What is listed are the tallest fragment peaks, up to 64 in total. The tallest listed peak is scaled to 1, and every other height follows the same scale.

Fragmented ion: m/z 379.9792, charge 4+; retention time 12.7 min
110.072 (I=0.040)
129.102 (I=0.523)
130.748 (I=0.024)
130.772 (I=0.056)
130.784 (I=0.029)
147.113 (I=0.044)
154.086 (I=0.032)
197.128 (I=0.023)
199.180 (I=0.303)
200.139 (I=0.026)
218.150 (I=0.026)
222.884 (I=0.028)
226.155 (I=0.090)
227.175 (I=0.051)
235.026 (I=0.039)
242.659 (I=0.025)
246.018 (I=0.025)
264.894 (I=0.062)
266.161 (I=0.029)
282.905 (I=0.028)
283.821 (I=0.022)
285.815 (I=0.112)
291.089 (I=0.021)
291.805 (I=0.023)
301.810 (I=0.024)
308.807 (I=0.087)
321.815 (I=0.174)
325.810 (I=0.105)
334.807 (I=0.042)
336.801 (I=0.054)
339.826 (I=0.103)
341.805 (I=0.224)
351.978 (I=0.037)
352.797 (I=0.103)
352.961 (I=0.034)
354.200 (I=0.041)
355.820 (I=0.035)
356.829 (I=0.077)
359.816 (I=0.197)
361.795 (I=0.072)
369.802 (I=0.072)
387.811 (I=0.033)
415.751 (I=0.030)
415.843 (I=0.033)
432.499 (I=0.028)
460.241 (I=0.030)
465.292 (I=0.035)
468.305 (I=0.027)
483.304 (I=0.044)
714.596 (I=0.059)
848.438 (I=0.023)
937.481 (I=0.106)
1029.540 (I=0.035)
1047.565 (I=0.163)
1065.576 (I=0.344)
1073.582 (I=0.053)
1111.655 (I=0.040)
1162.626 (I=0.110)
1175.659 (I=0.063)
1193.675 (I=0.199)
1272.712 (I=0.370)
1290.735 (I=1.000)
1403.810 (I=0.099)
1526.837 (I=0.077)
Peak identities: 147.113 y(1) | 218.150 y(2) | 483.304 y(4) | 354.200 y(6)^2+ | 937.481 y(8) | 1065.576 y(9) | 1193.675 y(10) | 1290.735 y(11) | 1403.810 y(12) | 227.175 b(2) | 129.102 y(1)-H2O | 200.139 y(2)-H2O | 465.292 y(4)-H2O | 460.241 y(8)-H2O^2+ | 1047.565 y(9)-H2O | 1175.659 y(10)-H2O | 1272.712 y(11)-H2O | 199.180 a(2) | 226.155 internal-PK | 266.161 internal-HK | 110.072 imm H
ID: LLPKKTESHHKAK (99%)
Mass error: -0.6 ppm; Cleavages seen: 9 of 12; Neutral mass: 1515.888 Da; Stretches of unproven order: T6-E7, S8-H9, H10-K11

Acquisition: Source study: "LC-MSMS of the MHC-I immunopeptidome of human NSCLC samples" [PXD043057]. The analysed material came from Homo sapiens. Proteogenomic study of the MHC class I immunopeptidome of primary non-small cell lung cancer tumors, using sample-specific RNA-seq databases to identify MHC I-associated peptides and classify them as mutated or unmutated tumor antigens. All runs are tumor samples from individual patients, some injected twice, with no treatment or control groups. The sample: material: lung tumor tissue; clinical group: non-small cell lung carcinoma; extract: MHC class I immunoprecipitation (W6/32), eluted peptides. Proteolytic digestion was not part of the sample preparation. Instrument for these spectra: orbitrap.